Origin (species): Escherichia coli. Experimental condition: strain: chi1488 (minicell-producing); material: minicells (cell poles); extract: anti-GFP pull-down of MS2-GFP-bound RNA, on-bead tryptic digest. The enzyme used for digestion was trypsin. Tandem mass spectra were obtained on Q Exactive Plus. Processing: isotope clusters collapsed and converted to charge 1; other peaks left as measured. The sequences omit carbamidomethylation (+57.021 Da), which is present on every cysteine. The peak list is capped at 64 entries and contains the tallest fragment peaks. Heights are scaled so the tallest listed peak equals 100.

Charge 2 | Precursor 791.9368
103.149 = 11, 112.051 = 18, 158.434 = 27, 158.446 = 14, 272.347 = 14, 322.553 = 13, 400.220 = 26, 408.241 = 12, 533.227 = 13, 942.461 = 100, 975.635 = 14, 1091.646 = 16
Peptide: NTALLKPNNSNQLR
Confidence: 60%
Precursor neutral mass: 1581.859 Da
Peak annotations: y8 (942.461), b4 (400.220)